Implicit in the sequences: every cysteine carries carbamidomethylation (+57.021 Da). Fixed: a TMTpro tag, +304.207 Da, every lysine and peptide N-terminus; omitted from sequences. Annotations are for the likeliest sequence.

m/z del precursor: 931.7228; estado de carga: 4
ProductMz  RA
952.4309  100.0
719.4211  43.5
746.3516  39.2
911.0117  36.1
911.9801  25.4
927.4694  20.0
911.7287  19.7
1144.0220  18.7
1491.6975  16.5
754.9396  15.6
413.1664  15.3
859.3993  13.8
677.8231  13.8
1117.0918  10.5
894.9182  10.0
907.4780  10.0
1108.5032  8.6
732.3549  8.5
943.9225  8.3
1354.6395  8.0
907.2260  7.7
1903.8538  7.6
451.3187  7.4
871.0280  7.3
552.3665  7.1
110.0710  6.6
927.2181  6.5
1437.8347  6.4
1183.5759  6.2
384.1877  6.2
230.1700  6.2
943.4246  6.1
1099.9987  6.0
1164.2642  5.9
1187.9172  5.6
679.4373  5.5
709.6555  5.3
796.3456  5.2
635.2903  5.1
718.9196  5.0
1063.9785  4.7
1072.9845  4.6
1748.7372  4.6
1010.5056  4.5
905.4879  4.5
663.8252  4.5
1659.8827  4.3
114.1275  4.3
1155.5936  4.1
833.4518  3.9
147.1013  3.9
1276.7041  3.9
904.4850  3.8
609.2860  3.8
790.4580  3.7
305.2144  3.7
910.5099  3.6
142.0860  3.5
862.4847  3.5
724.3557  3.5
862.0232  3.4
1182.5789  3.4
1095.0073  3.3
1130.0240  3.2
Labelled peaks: y1 +K 451.3187; y2 +T 552.3665; y6 1437.8347; y6++ 719.4211; y7++ +A 754.9396; y8++ +A 790.4580; y10++ +GS 862.4847; y11++ +P 911.0117; y15++ 1117.0918; b5 1010.5056; b8 +SQE 1354.6395; b8++ 677.8231; b9 +H 1491.6975; b9++ 746.3516; b11++ +PE 859.3993; b12++ +A 894.9182; b13 +D 1903.8538; b13++ 952.4309; b13+++ 635.2903; b16++ +PGS 1072.9845; b17++ +A 1108.5032; b18++ +A 1144.0220; b13-H2O++ 943.4246; b13-NH3++ 943.9225; b16-H2O++ 1063.9785; b17-NH3++ 1099.9987; parent-H3PO4++++ 907.2260; parent-H2O++++ 927.2181; parent-NH3++++ 927.4694; internal PGSAA 384.1877; internal PEAD 413.1664; imm(H) 110.0710; intact tag 305.2144; parent-H3PO4++++ isotope 907.4780
Possible sequences: {"YCRPESQEHPEADPGSAAPY[Phospho]LKTK": 0.99}
Chemical formula: C142[13C]21H255N36[15N]6O52PS | Monoisotopic mass: 3722.8585 Da | Precursor mass error: +1.0 ppm | Matched intensity: 73% | Cleavages seen: 12 of 23 | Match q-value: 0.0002 | Protein: Signal transducer and activator of transcription 3 (STAT3, P40763) | Protein positions: 686-709 | Neutral mass: 3722.862 Da | Order taken from the database: Y1-E5, S6-E8, P10-E11, G15-S16, P19-K22

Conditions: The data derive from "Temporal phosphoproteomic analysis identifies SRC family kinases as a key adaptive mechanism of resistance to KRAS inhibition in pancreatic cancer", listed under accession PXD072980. Sampled organism(s): Homo sapiens. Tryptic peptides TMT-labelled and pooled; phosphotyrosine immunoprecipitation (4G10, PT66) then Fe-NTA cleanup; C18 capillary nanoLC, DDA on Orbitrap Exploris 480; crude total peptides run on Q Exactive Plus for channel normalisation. Sample conditions: material: pancreatic cancer cells. Enzyme used for proteolysis: trypsin. Data were collected with HCD fragmentation on Orbitrap Exploris 480.